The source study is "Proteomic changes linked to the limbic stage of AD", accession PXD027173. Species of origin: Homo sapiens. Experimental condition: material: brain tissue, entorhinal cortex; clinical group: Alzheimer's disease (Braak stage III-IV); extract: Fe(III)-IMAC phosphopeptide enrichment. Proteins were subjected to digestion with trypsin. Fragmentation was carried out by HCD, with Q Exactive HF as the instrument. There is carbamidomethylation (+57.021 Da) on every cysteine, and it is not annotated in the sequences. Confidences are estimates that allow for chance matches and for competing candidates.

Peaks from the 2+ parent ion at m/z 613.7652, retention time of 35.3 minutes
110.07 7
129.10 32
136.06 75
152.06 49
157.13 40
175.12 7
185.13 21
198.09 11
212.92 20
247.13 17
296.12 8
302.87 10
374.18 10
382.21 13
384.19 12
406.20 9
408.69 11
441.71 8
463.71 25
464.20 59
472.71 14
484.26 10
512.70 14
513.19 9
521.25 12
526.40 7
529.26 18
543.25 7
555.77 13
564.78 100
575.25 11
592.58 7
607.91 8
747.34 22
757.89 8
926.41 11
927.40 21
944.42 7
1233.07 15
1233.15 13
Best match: ALQS(+79.97)PEHHID
Chance of being right: 0.99
Close rivals: nothing close
Formula: C49H76N15O20P
Monoisotopic mass: 1225.5129 Da
Intensity explained: 43%
Bonds covered: 5 of 9
Source protein: Catenin delta-2 (CTNND2, Q9UQB3)
Measured neutral mass: 1225.516 Da
Peptide ends: one end was not made by the enzyme
Peaks accounted for:
mz,ion
110.07,imm H
157.13,a2
185.13,b2
247.13,y2
374.18,y6(2+)
382.21,b4-H3PO4
384.19,y3
408.69,y7-H3PO4(2+)
441.71,b8-H3PO4(2+)
472.71,y8-H3PO4(2+)
512.70,y8-H2O(2+)
513.19,y8-NH3(2+)
521.25,y4
529.26,y9-H3PO4(2+)
564.78,parent-H3PO4(2+)
747.34,y6
944.42,y8-H3PO4